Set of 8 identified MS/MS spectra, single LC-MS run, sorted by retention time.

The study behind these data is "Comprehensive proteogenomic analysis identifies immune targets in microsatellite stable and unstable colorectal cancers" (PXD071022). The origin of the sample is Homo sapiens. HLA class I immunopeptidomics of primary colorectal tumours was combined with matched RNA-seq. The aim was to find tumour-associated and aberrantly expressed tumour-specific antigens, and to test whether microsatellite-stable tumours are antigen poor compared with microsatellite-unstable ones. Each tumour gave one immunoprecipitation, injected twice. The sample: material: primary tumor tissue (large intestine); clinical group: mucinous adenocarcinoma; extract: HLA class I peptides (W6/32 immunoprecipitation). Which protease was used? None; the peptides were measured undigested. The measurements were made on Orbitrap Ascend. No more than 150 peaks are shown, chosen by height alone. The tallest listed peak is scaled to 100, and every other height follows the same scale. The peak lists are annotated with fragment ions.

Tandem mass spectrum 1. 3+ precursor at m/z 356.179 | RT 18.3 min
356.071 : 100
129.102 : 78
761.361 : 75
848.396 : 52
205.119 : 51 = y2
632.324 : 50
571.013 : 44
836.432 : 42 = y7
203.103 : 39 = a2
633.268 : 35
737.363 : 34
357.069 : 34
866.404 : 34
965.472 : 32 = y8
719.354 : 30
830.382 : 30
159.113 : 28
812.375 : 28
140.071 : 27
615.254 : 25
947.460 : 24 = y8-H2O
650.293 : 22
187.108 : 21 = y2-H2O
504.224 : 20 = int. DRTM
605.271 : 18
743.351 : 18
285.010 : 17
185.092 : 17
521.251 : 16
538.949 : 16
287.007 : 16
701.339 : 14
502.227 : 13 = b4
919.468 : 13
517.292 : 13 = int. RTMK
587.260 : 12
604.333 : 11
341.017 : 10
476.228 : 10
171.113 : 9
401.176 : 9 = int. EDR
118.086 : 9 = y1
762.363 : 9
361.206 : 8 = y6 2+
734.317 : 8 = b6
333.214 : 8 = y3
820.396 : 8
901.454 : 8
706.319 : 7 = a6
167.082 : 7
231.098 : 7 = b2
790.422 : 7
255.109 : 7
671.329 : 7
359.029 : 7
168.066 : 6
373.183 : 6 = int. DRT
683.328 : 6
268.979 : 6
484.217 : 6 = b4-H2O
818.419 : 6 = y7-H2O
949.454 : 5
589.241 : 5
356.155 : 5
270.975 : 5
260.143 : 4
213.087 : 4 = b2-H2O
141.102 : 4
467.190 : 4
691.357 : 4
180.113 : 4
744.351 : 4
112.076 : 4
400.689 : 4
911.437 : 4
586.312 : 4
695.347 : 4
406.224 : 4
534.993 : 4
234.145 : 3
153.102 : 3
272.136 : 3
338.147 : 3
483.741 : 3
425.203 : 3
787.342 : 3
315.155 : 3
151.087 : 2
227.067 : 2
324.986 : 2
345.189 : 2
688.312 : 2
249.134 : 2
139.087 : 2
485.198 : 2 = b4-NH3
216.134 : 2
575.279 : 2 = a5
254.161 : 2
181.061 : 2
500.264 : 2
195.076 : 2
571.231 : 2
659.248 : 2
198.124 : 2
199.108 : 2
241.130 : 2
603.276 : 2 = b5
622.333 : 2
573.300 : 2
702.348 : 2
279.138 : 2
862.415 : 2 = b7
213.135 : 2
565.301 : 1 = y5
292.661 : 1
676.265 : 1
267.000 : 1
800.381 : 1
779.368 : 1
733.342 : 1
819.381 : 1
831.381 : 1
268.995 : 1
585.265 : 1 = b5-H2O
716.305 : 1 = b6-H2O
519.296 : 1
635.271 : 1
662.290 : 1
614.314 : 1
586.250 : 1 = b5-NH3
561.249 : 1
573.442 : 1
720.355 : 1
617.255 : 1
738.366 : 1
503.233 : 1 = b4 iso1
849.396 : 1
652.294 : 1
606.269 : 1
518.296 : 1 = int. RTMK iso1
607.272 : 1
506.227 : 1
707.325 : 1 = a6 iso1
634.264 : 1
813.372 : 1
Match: TEDRTMKSV
ID confidence: 0.99
Alternative assignments: n/a
Mods: none
Molecular formula: C42H75N13O17S
Bond coverage: 8 of 8

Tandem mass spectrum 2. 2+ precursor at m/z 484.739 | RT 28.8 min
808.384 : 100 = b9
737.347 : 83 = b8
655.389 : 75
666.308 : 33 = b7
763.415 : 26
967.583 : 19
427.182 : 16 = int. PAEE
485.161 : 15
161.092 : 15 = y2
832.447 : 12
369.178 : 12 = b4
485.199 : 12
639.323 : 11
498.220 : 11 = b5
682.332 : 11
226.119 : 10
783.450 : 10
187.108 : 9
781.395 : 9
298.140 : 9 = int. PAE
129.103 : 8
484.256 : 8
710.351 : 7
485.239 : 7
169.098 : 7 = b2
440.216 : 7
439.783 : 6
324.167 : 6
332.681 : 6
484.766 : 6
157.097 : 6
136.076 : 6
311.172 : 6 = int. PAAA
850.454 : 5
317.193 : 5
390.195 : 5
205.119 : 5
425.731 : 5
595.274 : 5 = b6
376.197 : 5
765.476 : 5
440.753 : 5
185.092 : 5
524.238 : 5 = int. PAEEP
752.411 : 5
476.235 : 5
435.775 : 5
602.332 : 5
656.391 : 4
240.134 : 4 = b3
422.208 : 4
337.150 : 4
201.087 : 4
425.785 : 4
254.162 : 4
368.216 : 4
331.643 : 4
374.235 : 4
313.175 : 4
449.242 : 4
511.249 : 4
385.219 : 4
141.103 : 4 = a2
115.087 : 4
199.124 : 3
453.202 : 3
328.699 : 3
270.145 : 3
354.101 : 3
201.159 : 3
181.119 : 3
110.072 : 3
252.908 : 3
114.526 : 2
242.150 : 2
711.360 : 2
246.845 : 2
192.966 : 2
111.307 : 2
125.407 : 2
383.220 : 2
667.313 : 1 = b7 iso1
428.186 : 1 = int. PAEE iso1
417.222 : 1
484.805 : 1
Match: APAEEPAAAAA
ID confidence: 0.98
Alternative assignments: n/a
Mods: none
Molecular formula: C41H65N11O16
Bond coverage: 8 of 10

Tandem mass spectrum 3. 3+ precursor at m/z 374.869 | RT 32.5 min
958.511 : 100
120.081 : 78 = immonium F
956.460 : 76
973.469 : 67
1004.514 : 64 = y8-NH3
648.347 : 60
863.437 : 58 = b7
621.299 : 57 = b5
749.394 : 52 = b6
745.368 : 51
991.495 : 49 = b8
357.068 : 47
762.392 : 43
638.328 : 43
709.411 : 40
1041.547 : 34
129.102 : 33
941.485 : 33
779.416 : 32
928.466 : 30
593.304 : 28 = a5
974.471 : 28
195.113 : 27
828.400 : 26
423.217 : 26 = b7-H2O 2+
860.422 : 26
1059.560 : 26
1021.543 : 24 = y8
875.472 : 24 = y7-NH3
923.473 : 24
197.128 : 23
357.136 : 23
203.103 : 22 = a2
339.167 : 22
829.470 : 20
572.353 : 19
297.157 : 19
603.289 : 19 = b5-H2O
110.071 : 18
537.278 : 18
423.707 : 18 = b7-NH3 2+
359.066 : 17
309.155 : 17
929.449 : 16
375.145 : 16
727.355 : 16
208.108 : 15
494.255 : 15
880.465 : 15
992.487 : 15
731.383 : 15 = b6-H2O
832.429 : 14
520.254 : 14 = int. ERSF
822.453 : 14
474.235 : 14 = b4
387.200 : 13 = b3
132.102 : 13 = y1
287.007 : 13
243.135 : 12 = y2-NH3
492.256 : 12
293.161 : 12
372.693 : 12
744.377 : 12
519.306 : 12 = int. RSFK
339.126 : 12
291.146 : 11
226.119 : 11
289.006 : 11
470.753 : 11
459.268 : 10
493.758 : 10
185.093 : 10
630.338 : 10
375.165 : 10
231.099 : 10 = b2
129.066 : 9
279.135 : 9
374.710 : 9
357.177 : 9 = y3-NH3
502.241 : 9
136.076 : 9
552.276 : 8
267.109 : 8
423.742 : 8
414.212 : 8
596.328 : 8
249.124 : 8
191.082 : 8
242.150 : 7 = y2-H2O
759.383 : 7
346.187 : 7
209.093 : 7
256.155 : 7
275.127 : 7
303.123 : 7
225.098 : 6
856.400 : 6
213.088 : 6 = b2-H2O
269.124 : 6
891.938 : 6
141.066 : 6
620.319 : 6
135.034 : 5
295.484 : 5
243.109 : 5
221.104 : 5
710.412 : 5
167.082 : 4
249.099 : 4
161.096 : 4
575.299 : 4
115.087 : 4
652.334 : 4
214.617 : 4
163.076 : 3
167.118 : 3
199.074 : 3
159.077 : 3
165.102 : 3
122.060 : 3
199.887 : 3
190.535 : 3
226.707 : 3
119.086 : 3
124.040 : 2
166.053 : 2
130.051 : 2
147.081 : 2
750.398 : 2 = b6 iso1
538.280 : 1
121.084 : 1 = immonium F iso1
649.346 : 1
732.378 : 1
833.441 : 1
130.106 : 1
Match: TERSFKNQI
ID confidence: 0.99
Alternative assignments: n/a
Mods: none
Molecular formula: C48H79N15O16
Bond coverage: 8 of 8

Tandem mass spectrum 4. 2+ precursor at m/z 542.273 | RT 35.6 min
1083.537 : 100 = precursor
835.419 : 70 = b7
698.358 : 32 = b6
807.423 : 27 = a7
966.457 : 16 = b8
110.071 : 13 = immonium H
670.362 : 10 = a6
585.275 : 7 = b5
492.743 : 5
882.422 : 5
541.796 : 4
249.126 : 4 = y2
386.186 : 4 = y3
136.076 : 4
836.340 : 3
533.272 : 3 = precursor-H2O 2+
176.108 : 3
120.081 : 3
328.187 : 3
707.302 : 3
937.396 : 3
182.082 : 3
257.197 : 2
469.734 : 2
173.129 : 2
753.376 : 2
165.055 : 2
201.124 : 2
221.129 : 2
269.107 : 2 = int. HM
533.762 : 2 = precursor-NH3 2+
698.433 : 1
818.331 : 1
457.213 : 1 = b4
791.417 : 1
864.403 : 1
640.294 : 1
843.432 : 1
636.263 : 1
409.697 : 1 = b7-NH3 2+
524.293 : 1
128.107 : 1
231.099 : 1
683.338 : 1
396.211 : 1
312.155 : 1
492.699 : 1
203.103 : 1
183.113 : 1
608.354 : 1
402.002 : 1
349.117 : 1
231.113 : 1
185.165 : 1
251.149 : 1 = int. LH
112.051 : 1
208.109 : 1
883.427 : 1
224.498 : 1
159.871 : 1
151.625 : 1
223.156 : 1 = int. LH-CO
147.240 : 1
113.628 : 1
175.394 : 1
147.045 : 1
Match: RENGQLHMV
ID confidence: 0.99
Alternative assignments: n/a
Mods: none
Molecular formula: C44H74N16O14S
Bond coverage: 5 of 8

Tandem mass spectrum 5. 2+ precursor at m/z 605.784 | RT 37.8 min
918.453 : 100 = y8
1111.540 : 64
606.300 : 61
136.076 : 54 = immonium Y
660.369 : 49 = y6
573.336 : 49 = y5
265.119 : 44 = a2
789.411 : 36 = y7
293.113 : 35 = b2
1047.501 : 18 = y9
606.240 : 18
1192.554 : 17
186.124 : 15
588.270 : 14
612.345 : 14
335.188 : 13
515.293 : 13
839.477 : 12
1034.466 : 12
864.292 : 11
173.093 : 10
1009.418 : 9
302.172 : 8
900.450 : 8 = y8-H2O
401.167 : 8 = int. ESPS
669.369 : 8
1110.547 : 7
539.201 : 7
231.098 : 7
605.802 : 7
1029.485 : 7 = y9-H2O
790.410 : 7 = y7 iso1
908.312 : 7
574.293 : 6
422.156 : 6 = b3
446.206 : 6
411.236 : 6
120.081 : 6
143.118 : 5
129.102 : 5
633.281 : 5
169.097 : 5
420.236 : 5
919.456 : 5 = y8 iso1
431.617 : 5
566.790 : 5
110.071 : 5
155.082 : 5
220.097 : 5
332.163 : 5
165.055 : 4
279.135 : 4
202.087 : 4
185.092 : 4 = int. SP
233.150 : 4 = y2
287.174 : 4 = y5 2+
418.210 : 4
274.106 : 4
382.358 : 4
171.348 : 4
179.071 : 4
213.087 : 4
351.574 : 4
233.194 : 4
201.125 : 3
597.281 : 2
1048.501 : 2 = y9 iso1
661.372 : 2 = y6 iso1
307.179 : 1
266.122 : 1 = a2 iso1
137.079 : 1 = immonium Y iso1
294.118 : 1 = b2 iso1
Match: YEEESPSRTI
ID confidence: 0.99
Alternative assignments: n/a
Mods: none
Molecular formula: C51H79N13O21
Bond coverage: 6 of 9

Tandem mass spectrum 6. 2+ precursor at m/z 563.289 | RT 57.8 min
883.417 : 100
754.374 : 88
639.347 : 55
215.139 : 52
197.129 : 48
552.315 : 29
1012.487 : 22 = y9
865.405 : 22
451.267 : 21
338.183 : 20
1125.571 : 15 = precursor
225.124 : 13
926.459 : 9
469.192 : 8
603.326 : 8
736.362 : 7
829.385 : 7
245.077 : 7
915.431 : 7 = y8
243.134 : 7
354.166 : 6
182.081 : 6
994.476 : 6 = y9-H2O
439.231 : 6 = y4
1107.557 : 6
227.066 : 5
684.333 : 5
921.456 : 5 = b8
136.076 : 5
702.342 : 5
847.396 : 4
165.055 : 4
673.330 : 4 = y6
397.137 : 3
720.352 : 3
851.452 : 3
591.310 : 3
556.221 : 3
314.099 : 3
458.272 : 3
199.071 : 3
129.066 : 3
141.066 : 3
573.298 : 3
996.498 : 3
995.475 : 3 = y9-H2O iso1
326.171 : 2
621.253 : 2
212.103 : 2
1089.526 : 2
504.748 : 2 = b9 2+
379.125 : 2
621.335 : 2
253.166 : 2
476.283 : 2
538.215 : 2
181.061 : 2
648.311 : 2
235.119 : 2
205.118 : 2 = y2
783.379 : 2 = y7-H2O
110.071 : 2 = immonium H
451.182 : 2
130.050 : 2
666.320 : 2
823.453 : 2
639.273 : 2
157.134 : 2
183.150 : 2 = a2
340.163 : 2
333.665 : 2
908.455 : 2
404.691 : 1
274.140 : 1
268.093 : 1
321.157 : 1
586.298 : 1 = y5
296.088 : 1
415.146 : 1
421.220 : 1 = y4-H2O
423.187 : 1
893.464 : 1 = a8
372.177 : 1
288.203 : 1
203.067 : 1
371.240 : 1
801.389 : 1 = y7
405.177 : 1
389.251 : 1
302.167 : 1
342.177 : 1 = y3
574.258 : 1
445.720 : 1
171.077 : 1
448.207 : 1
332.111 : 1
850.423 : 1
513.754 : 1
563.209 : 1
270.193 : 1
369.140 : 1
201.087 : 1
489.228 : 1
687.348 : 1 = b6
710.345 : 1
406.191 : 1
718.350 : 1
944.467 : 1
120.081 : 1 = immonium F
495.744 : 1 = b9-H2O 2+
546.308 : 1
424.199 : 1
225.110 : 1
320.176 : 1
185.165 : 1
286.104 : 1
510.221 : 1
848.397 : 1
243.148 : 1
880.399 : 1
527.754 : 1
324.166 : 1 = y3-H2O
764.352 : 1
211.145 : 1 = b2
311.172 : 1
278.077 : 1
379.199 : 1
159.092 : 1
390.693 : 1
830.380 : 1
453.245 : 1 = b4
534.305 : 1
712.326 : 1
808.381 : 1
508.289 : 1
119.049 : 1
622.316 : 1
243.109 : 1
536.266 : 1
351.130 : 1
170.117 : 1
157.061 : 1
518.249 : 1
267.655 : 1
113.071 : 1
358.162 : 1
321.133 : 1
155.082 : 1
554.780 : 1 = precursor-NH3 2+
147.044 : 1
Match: LPNQSFPHSV
ID confidence: 0.90
Alternative assignments: n/a
Mods: none
Molecular formula: C51H76N14O15
Bond coverage: 9 of 9
Looks chimeric with: ELEDSTLRY (2+), giving y1 182.08, b2 243.13, y2 338.18, b3 372.18, y3 451.27, y4 552.32, y5 639.35, y6 754.37, y7 883.42, b8 944.47, y8 996.50

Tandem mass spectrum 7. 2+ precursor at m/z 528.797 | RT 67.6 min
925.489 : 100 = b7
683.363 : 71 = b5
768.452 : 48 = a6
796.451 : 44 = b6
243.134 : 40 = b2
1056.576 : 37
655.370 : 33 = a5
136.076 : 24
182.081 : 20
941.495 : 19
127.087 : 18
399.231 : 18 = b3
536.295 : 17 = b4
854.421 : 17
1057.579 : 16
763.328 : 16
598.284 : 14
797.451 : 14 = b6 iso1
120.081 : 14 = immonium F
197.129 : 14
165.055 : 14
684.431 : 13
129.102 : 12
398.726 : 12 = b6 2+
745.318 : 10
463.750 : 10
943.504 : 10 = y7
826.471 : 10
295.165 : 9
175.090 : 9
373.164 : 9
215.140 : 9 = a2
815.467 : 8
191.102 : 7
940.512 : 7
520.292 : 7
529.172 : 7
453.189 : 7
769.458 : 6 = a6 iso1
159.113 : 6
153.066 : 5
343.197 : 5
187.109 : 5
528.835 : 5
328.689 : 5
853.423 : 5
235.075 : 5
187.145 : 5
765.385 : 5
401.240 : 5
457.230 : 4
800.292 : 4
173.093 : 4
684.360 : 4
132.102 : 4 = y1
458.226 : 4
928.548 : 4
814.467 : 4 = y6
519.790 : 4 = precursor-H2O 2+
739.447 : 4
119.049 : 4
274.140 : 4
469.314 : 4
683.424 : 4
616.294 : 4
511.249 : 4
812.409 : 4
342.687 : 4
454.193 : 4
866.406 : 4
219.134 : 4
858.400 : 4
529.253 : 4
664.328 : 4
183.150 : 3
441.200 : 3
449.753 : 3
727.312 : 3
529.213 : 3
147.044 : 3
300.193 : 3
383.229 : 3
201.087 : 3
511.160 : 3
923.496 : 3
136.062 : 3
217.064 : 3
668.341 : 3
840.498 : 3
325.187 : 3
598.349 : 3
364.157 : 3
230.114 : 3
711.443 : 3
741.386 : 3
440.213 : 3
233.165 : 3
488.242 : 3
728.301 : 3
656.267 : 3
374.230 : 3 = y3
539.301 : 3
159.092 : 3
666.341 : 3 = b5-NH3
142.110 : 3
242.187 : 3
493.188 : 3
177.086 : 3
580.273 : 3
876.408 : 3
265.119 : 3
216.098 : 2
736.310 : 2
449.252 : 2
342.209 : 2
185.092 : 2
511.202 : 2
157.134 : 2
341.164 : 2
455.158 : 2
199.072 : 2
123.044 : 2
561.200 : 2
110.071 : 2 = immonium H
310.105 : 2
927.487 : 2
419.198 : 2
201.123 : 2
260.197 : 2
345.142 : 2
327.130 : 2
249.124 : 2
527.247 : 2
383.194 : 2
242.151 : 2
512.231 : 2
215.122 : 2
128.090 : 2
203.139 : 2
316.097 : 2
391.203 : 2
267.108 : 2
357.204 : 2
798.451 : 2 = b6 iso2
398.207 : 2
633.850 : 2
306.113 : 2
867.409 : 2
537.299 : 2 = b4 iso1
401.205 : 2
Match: IERHFIEI
ID confidence: 0.99
Alternative assignments: n/a
Mods: none
Molecular formula: C49H77N13O13
Bond coverage: 7 of 7

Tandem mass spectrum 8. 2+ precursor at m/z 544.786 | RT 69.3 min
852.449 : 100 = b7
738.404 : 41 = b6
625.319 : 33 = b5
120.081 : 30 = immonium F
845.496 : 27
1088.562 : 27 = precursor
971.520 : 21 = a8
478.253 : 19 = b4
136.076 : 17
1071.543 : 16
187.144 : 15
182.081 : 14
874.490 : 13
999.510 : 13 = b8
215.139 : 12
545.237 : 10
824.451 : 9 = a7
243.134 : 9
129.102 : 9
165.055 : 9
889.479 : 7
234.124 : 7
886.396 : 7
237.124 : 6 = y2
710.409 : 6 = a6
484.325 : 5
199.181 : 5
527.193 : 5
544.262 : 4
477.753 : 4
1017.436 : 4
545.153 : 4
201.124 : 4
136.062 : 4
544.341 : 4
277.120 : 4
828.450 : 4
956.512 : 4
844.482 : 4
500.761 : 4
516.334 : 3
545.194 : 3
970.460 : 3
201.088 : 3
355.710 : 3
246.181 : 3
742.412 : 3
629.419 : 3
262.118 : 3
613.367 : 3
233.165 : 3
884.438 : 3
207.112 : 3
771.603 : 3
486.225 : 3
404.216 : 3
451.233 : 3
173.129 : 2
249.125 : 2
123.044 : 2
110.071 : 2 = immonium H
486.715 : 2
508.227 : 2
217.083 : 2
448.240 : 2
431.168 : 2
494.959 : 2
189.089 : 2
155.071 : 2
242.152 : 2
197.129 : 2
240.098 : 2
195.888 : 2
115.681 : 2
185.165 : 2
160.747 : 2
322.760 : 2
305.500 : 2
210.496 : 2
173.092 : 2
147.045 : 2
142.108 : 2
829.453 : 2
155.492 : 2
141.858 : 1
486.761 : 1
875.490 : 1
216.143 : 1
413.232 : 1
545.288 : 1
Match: RPSHFLNFA
ID confidence: 0.95
Alternative assignments: n/a
Mods: none
Molecular formula: C51H73N15O12
Bond coverage: 5 of 8